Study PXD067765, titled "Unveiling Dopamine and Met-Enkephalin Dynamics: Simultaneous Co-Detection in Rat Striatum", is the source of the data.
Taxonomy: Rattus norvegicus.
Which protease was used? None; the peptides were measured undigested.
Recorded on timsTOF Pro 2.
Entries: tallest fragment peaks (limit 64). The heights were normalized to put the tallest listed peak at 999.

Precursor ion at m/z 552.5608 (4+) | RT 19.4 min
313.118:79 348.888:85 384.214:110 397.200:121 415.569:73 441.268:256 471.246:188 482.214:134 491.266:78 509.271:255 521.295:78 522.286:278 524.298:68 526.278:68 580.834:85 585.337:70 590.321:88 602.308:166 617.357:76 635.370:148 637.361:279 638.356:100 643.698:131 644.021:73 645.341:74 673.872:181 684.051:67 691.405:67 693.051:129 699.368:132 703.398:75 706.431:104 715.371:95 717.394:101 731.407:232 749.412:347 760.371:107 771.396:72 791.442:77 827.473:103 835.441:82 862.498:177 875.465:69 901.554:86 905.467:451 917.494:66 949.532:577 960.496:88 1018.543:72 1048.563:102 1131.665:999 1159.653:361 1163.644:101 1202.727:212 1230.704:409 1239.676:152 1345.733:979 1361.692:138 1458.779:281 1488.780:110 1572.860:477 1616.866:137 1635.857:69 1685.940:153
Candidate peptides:
1. SPKKPPAKDPLADLNIKDFL: secure
Modifications: none | Formula: C102H167N25O29 | Mass error: -10.0 ppm | Intensity explained: 63% | Bond coverage: 12 of 19 | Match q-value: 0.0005 | Taxon: Rattus norvegicus | Observed mass: 2206.214 Da | Stretches of unproven order: S1-K4, K8-D9, P10-L11, K17-D18, F19-L20
Fragment annotation: 397.200 = internal DPLA | 441.268 = b4 | 471.246 = internal NIKD | 509.271 = internal PPAKD | 521.295 = b5-NH3 | 522.286 = y4 | 617.357 = b6-H2O | 635.370 = b6 | 643.698 = b18³⁺ | 706.431 = b7 | 731.407 = y6-H2O | 749.412 = y6 | 835.441 = y15²⁺ | 862.498 = y7 | 875.465 = y16-NH3²⁺ | 949.532 = b9 | 960.496 = y8-NH3 | 1048.563 = y9 | 1131.665 = a11 | 1159.653 = b11 | 1202.727 = a12 | 1230.704 = b12 | 1345.733 = b13 | 1458.779 = b14 | 1572.860 = b15 | 1685.940 = b16